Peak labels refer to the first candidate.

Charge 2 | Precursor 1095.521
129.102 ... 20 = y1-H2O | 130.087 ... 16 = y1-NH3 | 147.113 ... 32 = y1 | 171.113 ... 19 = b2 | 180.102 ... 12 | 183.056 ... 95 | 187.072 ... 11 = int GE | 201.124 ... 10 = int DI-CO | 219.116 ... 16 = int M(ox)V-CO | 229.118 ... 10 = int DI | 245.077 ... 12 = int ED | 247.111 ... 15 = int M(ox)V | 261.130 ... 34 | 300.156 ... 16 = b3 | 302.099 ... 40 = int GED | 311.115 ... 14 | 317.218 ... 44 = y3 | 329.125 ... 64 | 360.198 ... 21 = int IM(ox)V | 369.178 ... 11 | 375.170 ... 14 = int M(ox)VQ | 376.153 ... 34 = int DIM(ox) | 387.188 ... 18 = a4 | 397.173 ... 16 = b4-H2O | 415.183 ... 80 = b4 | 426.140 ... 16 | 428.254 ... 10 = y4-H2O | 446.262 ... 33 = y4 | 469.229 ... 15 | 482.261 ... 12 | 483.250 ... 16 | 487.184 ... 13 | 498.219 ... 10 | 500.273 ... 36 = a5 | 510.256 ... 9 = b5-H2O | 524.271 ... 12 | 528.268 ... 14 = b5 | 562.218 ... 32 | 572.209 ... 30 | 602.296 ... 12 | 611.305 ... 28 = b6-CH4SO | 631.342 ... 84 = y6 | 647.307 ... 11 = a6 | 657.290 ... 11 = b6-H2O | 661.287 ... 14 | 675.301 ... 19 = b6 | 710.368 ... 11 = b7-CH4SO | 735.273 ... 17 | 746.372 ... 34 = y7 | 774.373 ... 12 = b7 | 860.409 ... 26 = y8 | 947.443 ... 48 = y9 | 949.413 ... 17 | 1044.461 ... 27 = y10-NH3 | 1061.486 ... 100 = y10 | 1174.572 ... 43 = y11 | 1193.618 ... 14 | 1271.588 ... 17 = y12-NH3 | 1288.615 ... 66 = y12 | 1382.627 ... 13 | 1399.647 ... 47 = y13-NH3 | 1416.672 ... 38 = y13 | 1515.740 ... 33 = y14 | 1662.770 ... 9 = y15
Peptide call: LGEDIM(ox)VQNINSNDGQEGIK
Estimated confidence: confident
Molecular formula: C89H148N26O36S; Calculated mass: 2189.0270 Da; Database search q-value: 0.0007; Precursor neutral mass: 2189.027 Da; Order not fixed by the main ion series: L1-G2, G15-Q16, G18-I19

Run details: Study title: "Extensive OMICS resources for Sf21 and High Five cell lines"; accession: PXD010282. Species listed for the study: Spodoptera frugiperda and Trichoplusia ni. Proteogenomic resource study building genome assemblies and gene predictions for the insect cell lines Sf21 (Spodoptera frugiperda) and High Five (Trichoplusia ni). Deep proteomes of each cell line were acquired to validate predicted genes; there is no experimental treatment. Sample details: strain: Sf21; material: cells; extract: tryptic peptides, high pH reversed-phase prefractionated; method: MaxQuant Andromeda peak list, HCD FTMS. Digestion protease: trypsin. The peak lists were processed by MaxQuant, which moves fragments of known charge to their 1+ m/z.